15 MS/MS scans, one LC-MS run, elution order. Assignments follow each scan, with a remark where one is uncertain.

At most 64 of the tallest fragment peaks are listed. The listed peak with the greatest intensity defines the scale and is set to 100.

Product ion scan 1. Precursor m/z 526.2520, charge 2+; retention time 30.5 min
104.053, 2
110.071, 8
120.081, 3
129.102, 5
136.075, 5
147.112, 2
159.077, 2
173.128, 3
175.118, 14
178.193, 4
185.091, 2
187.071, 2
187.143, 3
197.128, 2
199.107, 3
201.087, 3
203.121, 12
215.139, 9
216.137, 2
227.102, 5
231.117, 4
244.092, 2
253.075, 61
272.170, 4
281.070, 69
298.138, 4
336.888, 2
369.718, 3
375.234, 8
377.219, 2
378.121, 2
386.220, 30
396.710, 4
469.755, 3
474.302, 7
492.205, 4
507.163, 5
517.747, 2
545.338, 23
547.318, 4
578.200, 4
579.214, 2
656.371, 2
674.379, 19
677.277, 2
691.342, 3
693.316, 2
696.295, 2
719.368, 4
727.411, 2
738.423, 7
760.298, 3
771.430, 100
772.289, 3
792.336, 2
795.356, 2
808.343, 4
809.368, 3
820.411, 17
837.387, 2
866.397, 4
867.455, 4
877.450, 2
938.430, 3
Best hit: C(+39.99)HPEAVTVR (prob. 0.75)
Ion assignments:
771.430  y7
281.070  b2
253.075  a2
386.220  y7^2
545.338  y5
674.379  y6
175.118  y1
375.234  y3
110.071  imm(H)
474.302  y4
507.163  b4
227.102  internal-PE
298.138  internal-PEA
578.200  b5
201.087  internal-EA
199.107  internal-PE-CO
760.298  b7-H2O
377.219  y7-H2O^2
378.121  b3
656.371  y6-H2O

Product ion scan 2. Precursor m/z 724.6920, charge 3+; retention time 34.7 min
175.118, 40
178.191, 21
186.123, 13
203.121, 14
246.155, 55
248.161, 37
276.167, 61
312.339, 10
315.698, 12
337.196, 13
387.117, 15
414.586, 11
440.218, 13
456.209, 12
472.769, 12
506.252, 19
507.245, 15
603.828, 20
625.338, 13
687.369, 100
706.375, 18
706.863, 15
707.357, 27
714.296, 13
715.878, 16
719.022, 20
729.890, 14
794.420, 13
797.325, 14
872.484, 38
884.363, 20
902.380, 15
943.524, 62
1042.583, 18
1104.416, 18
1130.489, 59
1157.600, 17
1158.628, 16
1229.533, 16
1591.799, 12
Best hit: (-18.01)-ESKEEETSIDVAGKPNEVTK (prob. 0.65)
Ion assignments:
687.369  y6
943.524  y9
1130.489  b10
872.484  y8
248.161  y2
884.363  b8-H2O
719.022  precursor-NH3^3
1042.583  y10
1157.600  y11
902.380  b8
797.325  b7-H2O
729.890  y14^2
714.296  b6
186.123  internal-GK
440.218  internal-PNEV
794.420  y15^2
456.209  b4

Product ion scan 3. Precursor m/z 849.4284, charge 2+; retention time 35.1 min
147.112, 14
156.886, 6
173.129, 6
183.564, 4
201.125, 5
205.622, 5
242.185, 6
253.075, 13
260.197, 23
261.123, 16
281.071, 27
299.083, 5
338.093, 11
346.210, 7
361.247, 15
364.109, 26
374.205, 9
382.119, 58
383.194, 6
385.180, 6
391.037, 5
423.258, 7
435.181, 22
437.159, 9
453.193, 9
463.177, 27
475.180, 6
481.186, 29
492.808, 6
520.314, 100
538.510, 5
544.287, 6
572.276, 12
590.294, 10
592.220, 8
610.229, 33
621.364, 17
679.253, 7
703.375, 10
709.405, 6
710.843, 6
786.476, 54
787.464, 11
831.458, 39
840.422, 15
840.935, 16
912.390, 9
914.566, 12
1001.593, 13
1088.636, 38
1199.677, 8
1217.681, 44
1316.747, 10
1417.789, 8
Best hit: C(+39.99)HTVESSKPNTLTLK (prob. 0.75)
Ion assignments:
382.119  b3
786.476  y7
1217.681  y11
1088.636  y10
610.229  b5
481.186  b4
281.071  b2
463.177  b4-H2O
364.109  b3-H2O
260.197  y2
361.247  y3
840.422  precursor-H2O^2
147.112  y1
1001.593  y9
253.075  a2
914.566  y8
1316.747  y12
912.390  b8
453.193  a4
592.220  b5-H2O
1199.677  y11-H2O
1417.789  y13
679.253  b6-H2O
710.843  b13-H2O^2
173.129  internal-TV-CO
709.405  y13^2
242.185  y2-H2O
201.125  internal-TV

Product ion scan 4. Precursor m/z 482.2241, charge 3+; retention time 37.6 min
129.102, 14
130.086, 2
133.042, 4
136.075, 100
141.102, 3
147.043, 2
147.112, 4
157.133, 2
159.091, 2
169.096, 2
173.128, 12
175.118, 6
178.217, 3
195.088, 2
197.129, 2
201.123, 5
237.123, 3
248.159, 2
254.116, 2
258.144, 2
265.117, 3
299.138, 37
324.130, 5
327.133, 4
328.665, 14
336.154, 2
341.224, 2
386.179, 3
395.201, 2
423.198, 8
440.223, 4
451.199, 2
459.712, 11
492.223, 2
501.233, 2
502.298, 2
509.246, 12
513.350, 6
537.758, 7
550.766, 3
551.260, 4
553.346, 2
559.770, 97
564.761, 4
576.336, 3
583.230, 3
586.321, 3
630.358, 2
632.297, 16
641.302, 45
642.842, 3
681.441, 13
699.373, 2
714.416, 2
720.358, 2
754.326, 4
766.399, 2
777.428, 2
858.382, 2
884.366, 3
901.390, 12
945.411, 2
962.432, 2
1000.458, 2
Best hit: YYTVFDRD(-18.01)NNR (prob. 0.80)
Ion assignments:
136.075  imm(Y)
559.770  y9^2
641.302  y10^2
299.138  a2
632.297  y10-H2O^2
328.665  y5^2
901.390  y7-NH3
509.246  y8^2
173.128  internal-TV-CO
459.712  y7^2
175.118  y1
201.123  internal-TV
551.260  y9-NH3^2
754.326  y6-NH3
327.133  b2
386.179  y6^2
265.117  internal-YT
550.766  y9-H2O^2
237.123  internal-YT-CO
451.199  y7-NH3^2
1000.458  y8-NH3

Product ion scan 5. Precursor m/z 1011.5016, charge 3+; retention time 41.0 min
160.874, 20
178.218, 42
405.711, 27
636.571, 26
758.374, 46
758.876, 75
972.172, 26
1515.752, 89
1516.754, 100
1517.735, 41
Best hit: no confident match

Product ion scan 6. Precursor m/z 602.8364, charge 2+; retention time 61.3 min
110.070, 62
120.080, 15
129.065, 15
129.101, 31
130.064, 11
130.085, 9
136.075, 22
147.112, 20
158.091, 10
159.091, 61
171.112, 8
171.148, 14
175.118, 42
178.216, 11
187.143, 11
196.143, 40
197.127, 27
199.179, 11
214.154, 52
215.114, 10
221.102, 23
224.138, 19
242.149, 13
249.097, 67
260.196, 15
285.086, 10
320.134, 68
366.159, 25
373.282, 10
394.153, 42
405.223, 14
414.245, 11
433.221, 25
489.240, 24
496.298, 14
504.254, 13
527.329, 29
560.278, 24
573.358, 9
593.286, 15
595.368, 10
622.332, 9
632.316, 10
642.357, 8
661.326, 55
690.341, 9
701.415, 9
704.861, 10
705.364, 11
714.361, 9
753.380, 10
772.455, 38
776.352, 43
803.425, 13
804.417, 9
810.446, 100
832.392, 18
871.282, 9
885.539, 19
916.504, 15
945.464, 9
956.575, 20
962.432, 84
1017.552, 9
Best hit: (-18.01)-EHALAQAELLK (prob. 0.70)
Ion assignments:
320.134  b3
249.097  b2
110.070  imm(H)
772.455  y7
129.101  y1-H2O
433.221  b4
221.102  a2
956.575  y9
147.112  y1
885.539  y8
832.392  b8
260.196  y2
405.223  a4
504.254  b5
632.316  b6
373.282  y3
130.085  y1-NH3
945.464  b9
573.358  y5
701.415  y6

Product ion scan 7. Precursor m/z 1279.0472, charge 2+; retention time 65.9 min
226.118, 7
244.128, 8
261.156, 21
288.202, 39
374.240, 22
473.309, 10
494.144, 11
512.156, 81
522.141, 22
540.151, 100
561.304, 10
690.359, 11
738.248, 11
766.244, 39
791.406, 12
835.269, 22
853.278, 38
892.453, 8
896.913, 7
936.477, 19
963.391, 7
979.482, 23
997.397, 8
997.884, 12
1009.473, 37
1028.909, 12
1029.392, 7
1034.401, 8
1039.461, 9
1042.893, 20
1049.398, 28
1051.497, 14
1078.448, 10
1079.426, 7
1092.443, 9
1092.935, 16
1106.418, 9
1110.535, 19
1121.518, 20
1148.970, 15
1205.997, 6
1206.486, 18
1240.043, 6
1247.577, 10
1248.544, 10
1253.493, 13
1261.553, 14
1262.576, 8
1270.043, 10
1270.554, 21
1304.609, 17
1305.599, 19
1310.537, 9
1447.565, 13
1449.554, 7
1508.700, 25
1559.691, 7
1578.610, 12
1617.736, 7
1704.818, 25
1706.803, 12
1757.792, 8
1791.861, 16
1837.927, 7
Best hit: C(+39.99)GDSHPESPVGFGHMSTTGC(+57.02)VLNK (prob. 0.70)
Ion assignments:
540.151  b5
512.156  a5
766.244  b7
853.278  b8
1009.473  y19^2
1049.398  b10
1704.818  y16
1508.700  y14
979.482  y9
374.240  y3
835.269  b8-H2O
522.141  b5-H2O
261.156  y2
1270.554  precursor-H2O^2+i
1042.893  b20^2
1121.518  y21^2
1110.535  y10
1304.609  y12
1791.861  y17
1148.970  b22^2
1447.565  b14
1253.493  b12
791.406  y7
1578.610  b15
738.248  a7
690.359  y6
473.309  y4
1247.577  y11
1270.043  precursor-H2O^2
1092.443  b21^2
1106.418  b11
892.453  y8
244.128  y2-NH3
1205.997  b23^2

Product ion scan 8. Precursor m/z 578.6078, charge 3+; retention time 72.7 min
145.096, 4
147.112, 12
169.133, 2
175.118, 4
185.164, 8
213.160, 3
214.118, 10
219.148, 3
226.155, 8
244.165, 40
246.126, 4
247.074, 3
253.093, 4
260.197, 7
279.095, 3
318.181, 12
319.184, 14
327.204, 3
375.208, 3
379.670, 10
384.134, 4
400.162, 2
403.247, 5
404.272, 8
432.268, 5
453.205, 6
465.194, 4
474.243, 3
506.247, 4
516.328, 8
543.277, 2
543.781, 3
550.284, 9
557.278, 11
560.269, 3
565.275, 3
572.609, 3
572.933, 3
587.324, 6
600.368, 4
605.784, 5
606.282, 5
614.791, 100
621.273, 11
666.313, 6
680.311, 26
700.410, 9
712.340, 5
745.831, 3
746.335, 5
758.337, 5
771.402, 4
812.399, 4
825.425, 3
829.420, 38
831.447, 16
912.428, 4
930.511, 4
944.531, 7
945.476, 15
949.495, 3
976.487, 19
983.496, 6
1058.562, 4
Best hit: RVFITD(-18.01)DFHDMMPK (prob. 0.35) / RVFITDD(-18.01)FHDMMPK (prob. 0.35) / RVFIT(-18.01)DDFHDMMPK (prob. 0.15)
From protein: Endoplasmin (HSP90B1, P14625); Location: 415-428
Ion assignments, assuming the first:
614.791  b10^2
244.165  y2
829.420  b7
680.311  b11^2
976.487  b8
147.112  y1
621.273  y5
557.278  b9^2
379.670  y6^2
516.328  b4
226.155  y2-H2O
453.205  y7^2
606.282  b10-NH3^2
605.784  b10-H2O^2
403.247  b3
758.337  y6
746.335  b12^2+i
506.247  y4
253.093  internal-HD
384.134  internal-HDM
812.399  b7-NH3
745.831  b12^2
572.609  precursor-H2O^3
572.933  precursor-NH3^3
247.074  internal-DM
375.208  y3
400.162  internal-DFH

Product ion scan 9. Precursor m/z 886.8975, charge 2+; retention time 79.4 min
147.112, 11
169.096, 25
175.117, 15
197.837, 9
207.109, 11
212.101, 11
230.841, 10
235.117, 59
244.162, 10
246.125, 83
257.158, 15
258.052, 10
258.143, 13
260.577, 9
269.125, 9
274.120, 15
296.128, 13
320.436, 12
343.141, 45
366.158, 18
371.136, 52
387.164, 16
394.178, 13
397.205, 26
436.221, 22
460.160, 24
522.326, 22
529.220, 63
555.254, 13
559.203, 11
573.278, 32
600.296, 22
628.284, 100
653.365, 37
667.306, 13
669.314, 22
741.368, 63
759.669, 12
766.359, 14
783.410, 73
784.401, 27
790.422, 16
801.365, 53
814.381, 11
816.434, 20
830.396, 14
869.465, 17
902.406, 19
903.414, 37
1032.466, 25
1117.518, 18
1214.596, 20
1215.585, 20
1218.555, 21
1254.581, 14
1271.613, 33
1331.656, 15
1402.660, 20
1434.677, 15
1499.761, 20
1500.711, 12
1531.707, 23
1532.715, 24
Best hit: C(+57.02)N(-17.03)IMGPNGYPIHSAMK (prob. 0.75)
Ion assignments:
783.410  y7
371.136  b3
343.141  a3
1271.613  y12
573.278  y5
436.221  y4
1214.596  y11
1402.660  y13
1117.518  y10
1254.581  y12-NH3
559.203  b5
147.112  y1
258.052  b2
269.125  internal-GPN

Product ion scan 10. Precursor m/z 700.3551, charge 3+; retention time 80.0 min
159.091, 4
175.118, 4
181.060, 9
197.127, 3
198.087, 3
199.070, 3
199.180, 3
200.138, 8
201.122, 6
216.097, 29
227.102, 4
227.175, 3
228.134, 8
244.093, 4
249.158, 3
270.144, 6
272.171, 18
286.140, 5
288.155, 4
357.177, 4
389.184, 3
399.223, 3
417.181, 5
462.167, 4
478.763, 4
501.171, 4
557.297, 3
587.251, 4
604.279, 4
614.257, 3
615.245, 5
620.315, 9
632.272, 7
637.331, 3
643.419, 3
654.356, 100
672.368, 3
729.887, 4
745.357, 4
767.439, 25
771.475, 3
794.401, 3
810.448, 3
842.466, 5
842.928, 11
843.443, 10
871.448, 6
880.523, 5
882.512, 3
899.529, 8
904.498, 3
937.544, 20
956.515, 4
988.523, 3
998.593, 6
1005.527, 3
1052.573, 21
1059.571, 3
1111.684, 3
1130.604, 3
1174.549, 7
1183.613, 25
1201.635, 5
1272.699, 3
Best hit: DQLGTAKNANEMFRIFSR as its M+1 isotope (prob. 0.70)
Ion assignments:
216.097  a2
842.928  y14^2
871.448  y15^2
175.118  y1
357.177  b3
478.763  y7^2
244.093  b2
956.515  y7

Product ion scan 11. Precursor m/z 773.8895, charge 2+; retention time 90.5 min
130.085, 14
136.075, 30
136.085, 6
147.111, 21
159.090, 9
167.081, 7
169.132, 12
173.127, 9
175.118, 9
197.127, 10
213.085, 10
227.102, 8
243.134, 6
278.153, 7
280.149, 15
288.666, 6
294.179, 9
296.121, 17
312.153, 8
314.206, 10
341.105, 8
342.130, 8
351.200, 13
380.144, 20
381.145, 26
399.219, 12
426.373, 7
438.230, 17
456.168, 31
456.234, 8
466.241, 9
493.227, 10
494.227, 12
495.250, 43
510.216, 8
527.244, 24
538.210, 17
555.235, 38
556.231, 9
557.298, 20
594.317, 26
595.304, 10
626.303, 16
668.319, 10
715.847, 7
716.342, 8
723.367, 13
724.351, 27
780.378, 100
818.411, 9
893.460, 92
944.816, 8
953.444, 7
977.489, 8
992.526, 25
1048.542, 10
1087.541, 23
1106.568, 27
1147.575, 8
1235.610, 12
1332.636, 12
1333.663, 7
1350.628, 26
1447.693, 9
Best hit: VPS(+27.99)ENVLGEVGSGFK (prob. 0.90)
Precursor error: -2.0 ppm; Share of listed intensity explained: 64%; From protein: Very long-chain specific acyl-CoA dehydrogenase, mitochondrial (ACADVL, P49748); Location: 317-331
Ion assignments:
780.378  y8
893.460  y9
495.250  y5
555.235  b5
456.168  internal-PS(+27.99)EN
1106.568  y11
724.351  y14^2
1350.628  y13
594.317  y6
992.526  y10
527.244  a5
147.111  y1
538.210  b5-NH3
438.230  y4
130.085  y1-NH3
351.200  y3
723.367  y7
169.132  a2
399.219  internal-VLGE
1235.610  y12
1332.636  y13-H2O
197.127  b2
213.085  internal-PS(+27.99)
668.319  internal-PS(+27.99)ENVL
1447.693  y14
294.179  y2
716.342  y14-NH3^2+i
312.153  b3
715.847  y14-NH3^2
953.444  b9

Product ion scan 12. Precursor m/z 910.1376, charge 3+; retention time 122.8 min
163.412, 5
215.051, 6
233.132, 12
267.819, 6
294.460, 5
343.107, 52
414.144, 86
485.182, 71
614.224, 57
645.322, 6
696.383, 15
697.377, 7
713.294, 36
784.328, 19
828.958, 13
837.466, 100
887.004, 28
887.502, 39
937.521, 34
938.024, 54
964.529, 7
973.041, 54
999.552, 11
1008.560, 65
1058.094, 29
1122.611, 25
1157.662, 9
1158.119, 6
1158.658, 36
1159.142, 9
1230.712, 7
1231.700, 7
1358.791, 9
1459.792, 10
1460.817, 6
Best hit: C(+39.99)AQAAEVAATVPGAGVGNVGLRPPMVPR (prob. 0.40)
Ion assignments:
837.466  y17^2
414.144  b4
485.182  b5
1008.560  y21^2
614.224  b6
938.024  y19^2+i
973.041  y20^2
343.107  b3
887.502  y18^2+i
713.294  b7
937.521  y19^2
1058.094  y22^2
887.004  y18^2
1122.611  y23^2
784.328  b8
696.383  y6
828.958  y17-NH3^2
999.552  y21-H2O^2
964.529  y20-NH3^2
1158.119  y24^2
215.051  b2

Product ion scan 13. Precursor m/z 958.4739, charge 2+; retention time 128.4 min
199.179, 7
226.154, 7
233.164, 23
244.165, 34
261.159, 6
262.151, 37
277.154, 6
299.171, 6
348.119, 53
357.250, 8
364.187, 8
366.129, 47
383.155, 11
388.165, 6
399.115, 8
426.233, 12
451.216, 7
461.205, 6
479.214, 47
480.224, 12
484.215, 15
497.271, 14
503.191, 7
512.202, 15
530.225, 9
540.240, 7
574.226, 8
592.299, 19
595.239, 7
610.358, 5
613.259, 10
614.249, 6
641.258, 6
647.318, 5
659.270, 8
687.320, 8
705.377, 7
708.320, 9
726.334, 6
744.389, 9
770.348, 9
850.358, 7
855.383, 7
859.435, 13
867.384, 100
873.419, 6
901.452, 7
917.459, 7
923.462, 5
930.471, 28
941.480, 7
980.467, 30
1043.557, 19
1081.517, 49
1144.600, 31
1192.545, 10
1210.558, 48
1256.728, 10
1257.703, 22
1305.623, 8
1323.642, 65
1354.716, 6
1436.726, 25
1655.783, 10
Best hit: FLD(-18.01)GDELTLADC(+57.02)NLLPK (prob. 0.45) / FLDGD(-18.01)ELTLADC(+57.02)NLLPK (prob. 0.45)
Ion assignments, assuming the first:
244.165  y2
1144.600  y10
930.471  y8
233.164  a2
1257.703  y11
1043.557  y9
859.435  y7
383.155  internal-LD(-18.01)GD
1655.783  y15
530.225  b5
399.115  internal-D(-18.01)GDE
357.250  y3
659.270  b6
855.383  b8-H2O
226.154  y2-H2O
503.191  internal-DC(+57.02)NL
261.159  b2
641.258  b6-H2O
388.165  internal-C(+57.02)NL
Apparently also in the isolation window: DSYLILETLPTEYDSR/2 at m/z 957.97, with y2 262.151, b3 366.129, b4 479.214, y4 540.240, b5 592.299, b6 705.377, y7 867.384, y8 980.467, y9 1081.517, y10 1210.558, y11 1323.642, y12 1436.726

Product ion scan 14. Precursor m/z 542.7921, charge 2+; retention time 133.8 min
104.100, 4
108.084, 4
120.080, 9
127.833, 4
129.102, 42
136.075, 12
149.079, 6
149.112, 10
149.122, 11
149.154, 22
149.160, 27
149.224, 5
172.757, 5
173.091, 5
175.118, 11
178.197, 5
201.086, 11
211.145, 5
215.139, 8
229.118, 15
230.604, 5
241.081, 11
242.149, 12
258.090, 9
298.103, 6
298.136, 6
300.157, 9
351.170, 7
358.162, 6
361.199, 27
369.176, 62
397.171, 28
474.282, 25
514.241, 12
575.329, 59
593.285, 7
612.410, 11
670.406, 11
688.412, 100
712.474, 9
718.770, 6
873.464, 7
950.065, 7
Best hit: (-18.01)-EEGVLTLWR (prob. 0.75)
Ion assignments:
688.412  y5
369.176  a4
575.329  y4
397.171  b4
361.199  y2
474.282  y3
241.081  b2
670.406  y5-H2O
175.118  y1
215.139  internal-LT
298.103  b3

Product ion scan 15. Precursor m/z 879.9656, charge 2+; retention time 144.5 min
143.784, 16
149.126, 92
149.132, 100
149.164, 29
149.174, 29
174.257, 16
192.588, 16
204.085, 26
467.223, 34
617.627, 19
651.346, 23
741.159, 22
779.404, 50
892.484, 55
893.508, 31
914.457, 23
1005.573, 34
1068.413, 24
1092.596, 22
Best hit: DIHTLAQLISAYSLVD (prob. 0.90)
Precursor error: -1.9 ppm; Share of listed intensity explained: 33%; From protein: Signal recognition particle subunit SRP72 (SRP72, O76094); Location: 480-495
Ion assignments:
892.484  b8
779.404  b7
467.223  b4
1005.573  b9
651.346  b6
1092.596  b10

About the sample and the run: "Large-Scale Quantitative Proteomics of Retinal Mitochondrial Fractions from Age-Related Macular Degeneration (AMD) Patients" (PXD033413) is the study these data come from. Taxonomy: Homo sapiens. Sample conditions: material: retinal pigment epithelium, organelle-enriched fraction; clinical group: no AMD (Minnesota Grading System stage 1). Digest: trypsin. For these measurements the instrument was Orbitrap Fusion Lumos.